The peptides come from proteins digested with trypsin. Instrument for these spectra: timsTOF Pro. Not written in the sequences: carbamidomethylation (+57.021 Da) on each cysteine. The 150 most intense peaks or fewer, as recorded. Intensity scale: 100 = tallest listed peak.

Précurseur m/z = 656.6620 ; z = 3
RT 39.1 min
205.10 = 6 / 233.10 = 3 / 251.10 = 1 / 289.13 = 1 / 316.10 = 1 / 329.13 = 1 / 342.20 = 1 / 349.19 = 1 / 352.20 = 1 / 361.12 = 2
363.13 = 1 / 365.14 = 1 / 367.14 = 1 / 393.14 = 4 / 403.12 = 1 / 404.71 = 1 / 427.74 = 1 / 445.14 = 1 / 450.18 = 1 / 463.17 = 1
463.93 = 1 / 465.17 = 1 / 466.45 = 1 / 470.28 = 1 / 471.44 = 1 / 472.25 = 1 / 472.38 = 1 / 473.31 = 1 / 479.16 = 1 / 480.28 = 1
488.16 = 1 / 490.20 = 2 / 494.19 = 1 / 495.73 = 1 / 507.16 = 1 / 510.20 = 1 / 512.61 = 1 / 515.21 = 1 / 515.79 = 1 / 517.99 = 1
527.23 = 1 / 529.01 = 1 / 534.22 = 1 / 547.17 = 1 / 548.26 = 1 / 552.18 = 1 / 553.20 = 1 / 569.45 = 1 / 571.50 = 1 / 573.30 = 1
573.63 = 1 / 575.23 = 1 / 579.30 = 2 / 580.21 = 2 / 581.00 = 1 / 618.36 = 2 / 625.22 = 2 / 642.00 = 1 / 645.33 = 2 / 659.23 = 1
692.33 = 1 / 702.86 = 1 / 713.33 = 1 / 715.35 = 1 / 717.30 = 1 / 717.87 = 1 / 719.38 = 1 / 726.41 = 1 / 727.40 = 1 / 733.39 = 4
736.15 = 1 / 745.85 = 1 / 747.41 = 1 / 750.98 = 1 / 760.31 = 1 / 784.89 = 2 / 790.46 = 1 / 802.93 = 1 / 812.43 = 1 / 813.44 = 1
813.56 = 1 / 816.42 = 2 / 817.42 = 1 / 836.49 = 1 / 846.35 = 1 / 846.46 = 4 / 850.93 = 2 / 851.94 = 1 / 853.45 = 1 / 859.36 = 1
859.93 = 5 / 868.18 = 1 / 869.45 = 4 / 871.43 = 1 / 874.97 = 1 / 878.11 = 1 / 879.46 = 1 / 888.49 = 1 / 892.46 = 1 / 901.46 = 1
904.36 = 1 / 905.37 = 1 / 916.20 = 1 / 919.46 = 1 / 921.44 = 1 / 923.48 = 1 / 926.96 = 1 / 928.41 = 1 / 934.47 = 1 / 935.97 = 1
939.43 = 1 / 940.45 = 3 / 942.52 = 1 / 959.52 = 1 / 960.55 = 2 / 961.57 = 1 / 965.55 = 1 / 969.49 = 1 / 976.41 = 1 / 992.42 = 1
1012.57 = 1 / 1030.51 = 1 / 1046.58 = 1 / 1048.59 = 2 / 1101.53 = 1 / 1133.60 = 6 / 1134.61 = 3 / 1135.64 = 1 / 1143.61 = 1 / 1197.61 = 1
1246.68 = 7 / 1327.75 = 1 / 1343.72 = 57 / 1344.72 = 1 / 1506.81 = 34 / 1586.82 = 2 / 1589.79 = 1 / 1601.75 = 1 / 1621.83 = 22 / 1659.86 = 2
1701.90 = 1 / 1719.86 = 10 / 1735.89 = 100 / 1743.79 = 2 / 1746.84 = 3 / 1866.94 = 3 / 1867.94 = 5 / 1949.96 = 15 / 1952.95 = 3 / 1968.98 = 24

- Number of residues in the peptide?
  17 amino acid residues.

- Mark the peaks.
  618.36 is y5; 733.39 is y6 +D; 846.46 is y7 +L; 480.28 is y8 2+ +I; 1046.58 is y9 +S; 1133.60 is y10 +S; 1246.68 is y11 +L; 1506.81 is y13 +YP; 1621.83 is y14 +D; 1735.89 is y15 +N; 579.30 is y15 3+; 1866.94 is y16 +M; 233.10 is b2 +TM; 625.22 is b5 +NDY; 472.25 is y4-H2O; 942.52 is y8-NH3; 859.93 is y15-NH3 2+; 329.13 is b3-H2O; 445.14 is b4-NH3; 205.10 is a2; 342.20 is int. ILD; 361.12 is int. MND; 1134.61 is y10 isotope; 1867.94 is y16 isotope

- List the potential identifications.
  1. TMNDYPLSSILDKQNTK	secure